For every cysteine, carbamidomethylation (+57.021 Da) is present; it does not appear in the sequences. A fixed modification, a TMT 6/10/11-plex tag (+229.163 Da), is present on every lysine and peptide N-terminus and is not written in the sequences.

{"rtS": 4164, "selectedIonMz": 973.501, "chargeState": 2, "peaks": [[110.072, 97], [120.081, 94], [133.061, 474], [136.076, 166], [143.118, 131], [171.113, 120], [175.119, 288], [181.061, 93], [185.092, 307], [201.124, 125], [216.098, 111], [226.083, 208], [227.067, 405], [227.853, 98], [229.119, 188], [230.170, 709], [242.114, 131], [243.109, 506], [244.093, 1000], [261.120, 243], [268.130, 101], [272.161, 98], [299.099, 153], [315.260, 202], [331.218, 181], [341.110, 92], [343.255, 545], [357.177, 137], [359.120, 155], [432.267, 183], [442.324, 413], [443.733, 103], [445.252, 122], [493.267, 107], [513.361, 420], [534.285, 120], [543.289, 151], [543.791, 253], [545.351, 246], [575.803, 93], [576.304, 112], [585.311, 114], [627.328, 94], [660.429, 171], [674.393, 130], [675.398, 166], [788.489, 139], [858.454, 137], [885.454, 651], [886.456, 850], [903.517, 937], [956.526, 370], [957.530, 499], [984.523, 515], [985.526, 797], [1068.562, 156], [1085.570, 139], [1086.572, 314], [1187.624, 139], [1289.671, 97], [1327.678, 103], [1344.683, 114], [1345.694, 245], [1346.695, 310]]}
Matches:
1) TTLEN[Ammonia-loss]GGVTTTGILDQN | 0.70
Observed mass: 1944.987 Da
Matched peaks: 133.061 (y(1)); 261.120 (y(2)); 331.218 (b(1)); 432.267 (b(2)); 545.351 (b(3)); 674.393 (b(4)); 885.454 (b(7)); 984.523 (b(8)); 1085.570 (b(9)); 1344.683 (b(12)); 243.109 (y(2)-H2O); 244.093 (y(2)-NH3); 359.120 (y(3)-NH3); 956.526 (a(8)); 272.161 (int TGI); 341.110 (int EN[Ammonia-loss]GG); 357.177 (int LDQ); 230.170 (tag ion)

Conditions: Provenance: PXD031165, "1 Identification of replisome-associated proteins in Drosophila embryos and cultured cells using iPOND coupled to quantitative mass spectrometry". Material from Drosophila melanogaster was analysed. Sample conditions: extract: iPOND streptavidin pull-down of EdU-labelled nascent chromatin; multiplexed conditions: EdU pulse and thymidine chase replicates. Digestion enzyme: trypsin. Fragmentation | HCD.